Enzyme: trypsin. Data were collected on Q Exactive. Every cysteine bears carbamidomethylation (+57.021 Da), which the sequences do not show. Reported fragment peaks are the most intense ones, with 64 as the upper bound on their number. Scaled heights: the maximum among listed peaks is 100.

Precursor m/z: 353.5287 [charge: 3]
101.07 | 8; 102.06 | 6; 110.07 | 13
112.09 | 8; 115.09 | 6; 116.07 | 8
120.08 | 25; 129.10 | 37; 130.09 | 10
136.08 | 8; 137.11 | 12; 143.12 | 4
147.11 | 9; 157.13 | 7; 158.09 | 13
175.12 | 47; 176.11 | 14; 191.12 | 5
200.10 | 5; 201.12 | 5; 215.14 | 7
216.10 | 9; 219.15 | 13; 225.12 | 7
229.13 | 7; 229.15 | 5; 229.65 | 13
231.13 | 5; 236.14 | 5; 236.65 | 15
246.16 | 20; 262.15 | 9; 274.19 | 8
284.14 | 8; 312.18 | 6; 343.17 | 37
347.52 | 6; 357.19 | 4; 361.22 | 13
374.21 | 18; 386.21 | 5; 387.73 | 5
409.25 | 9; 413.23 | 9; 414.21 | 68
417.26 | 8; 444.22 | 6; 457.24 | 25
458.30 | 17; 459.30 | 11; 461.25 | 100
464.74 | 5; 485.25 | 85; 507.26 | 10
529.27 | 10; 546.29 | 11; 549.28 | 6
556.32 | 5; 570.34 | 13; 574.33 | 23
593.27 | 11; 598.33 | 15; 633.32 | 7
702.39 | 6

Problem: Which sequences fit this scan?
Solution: RADAALSQAR (confidence 99%)

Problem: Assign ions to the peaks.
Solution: imm(Q) = 101.07; imm(R-NH3) = 112.09; y1-NH3 = 158.09; y1 = 175.12; int QA = 200.10; int LS = 201.12; int SQ = 216.10; y2-NH3 = 229.13; y4 2+ = 231.13; y2 = 246.16; b3 = 343.17; prec-H2O 3+ = 347.52; y3-NH3 = 357.19; y3 = 374.21; a4 = 386.21; b4 = 414.21; y4-NH3 = 444.22; y4 = 461.25; b5 = 485.25; y5-H2O = 556.32; a6 = 570.34; y5 = 574.33; b6 = 598.33

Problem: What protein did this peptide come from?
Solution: DUF541 domain-containing protein (C7S16_2573, A0AAW9CZE8, Burkholderia thailandensis), residues 81 to 90.

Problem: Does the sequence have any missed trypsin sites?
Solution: Yes, 1; the enzyme did not cut after R1.

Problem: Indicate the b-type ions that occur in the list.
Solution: b3, b4, b5 and b6.